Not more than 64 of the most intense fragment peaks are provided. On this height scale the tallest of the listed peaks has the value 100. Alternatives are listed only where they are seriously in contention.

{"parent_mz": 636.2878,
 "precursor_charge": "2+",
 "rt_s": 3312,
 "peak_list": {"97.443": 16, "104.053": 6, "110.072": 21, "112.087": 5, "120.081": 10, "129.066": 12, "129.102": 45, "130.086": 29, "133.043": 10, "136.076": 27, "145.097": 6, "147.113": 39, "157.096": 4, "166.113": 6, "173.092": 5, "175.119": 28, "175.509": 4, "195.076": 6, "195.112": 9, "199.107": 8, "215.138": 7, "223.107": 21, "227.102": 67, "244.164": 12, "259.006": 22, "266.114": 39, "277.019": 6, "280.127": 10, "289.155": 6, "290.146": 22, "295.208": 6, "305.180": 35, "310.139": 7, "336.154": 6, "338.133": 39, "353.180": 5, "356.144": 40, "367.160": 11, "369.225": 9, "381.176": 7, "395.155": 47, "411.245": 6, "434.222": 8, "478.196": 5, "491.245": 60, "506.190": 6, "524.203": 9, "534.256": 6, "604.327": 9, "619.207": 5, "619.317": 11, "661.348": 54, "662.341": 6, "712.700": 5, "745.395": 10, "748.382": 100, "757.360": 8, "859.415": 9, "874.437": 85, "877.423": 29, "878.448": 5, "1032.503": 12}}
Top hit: [Gln->pyro-Glu]-QGPEESGLGEGTK
Assignment confidence: good, 90%
PTMs: cyclisation to pyroglutamate on the N-terminus; Theoretical neutral mass: 1270.5677 Da; Mass error: -5.2 ppm; Bond coverage: 9 of 12; From protein: Unconventional myosin-XVIIIa (Myo18a, Q9JMH9); Residues: 731-743; Precursor neutral mass: 1270.561 Da; Order not shown by the fragments: Q1-P3, G11-T12
Peak annotations: 129.102 y(1)-18; 130.086 y(1)-17; 147.113 y(1); 199.107 internal PE-28; 227.102 internal PE; 266.114 b(3); 305.180 y(3); 338.133 internal PEE-18; 356.144 internal PEE; 367.160 a(4); 395.155 b(4); 434.222 y(4); 491.245 y(5); 506.190 b(5)-18; 524.203 b(5); 604.327 y(6); 661.348 y(7); 748.382 y(8); 859.415 y(9)-18; 877.423 y(9)

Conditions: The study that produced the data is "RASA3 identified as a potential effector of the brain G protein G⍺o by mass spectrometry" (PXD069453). Sample origin: Mus musculus. Sample details: material: whole brain lysate immunoprecipitate; treatment: anti-Gαo IP, GTPγS; dose: 100 µM nucleotide; extract: gel plug in-gel tryptic digest. Proteolysis: trypsin. Fragment spectra were generated by HCD and measured on Q Exactive Plus.